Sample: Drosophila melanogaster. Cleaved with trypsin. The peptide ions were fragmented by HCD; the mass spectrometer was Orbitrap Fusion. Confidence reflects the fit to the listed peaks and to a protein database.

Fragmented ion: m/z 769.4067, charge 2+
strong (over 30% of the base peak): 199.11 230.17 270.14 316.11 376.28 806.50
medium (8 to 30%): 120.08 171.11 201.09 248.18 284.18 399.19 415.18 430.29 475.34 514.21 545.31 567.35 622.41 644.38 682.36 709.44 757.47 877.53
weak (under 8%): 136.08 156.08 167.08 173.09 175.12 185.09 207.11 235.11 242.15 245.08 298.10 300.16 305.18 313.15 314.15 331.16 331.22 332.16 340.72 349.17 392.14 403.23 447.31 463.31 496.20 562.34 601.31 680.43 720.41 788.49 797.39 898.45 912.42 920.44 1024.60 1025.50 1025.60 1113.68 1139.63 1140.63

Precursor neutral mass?
Mass (neutral) 1536.799 Da, computed as (m/z − 1.00728) × 2.

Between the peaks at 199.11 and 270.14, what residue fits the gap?
The spacing of 71.03 matches alanine (A), whose residue mass is 71.04.

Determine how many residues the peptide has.
Peptide length = 12 residues.

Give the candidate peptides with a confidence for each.
[Acetyl]-GVAEDFAPSFVK[TMT6plex]
P(correct): 0.99

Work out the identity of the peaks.
| m/z | ion |
|---|---|
| 376.28 | y1 |
| 475.34 | y2 |
| 622.41 | y3 |
| 709.44 | y4 |
| 806.50 | y5 |
| 877.53 | y6 |
| 1024.60 | y7 |
| 1139.63 | y8 |
| 199.11 | b2 |
| 270.14 | b3 |
| 399.19 | b4 |
| 514.21 | b5 |
| 788.49 | y5-H2O |
| 496.20 | b5-H2O |
| 171.11 | a2 |
| 242.15 | a3 |
| 167.08 | PS-H2O internal |
| 173.09 | AE-CO internal |
| 185.09 | PS internal |
| 201.09 | AE internal |
| 207.11 | SF-CO internal |
| 235.11 | SF internal |
| 245.08 | ED internal |
| 298.10 | AED-H2O internal |
| 300.16 | VAE internal |
| 314.15 | PSF-H2O internal |
| 316.11 | AED internal |
| 332.16 | PSF internal |
| 392.14 | EDF internal |
| 415.18 | VAED internal |
| 120.08 | F immonium |
| 230.17 | intact tag |
| 1025.60 | y7 iso1 |
| 1140.63 | y8 iso1 |